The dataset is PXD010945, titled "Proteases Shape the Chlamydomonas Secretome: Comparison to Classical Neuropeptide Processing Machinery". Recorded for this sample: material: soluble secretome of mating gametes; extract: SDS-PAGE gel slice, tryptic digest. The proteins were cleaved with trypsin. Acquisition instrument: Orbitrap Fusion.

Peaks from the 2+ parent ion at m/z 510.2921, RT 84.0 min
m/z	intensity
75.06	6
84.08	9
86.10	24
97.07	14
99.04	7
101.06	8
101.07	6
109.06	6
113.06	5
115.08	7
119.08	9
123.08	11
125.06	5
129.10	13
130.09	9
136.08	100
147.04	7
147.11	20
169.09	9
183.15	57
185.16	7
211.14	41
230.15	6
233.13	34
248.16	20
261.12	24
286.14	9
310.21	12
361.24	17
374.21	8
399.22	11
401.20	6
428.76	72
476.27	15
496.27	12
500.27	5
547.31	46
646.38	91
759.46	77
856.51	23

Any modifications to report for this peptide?
No, there is none to report.

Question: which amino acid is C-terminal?
Lysine, K.

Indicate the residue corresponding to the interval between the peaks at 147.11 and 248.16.
Between the peaks lies a gap of 101.05, matching threonine (T), for which the residue mass is 101.05.

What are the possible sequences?
- YPLVADLTK (near certain)

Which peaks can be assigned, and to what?
147.11 [y1], 248.16 [y2], 361.24 [y3], 476.27 [y4], 547.31 [y5], 646.38 [y6], 759.46 [y7], 856.51 [y8], 428.76 [y8++], 261.12 [b2], 374.21 [b3], 129.10 [y1-H2O], 130.09 [y1-NH3], 230.15 [y2-H2O], 233.13 [a2], 183.15 [internal PL-CO], 211.14 [internal PL], 286.14 [internal VAD], 310.21 [internal PLV], 399.22 [internal LVAD], 401.20 [internal ADLT], 496.27 [internal PLVAD], 84.08 [imm K-NH3], 86.10 [imm L/I], 136.08 [imm Y]

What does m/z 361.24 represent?
Ion: y3. m/z: 361.24. Corresponds to the last 3 residues (LTK), charge 1+.

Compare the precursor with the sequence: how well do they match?
The theoretical m/z is 510.2922, which gives an error of -0.2 ppm.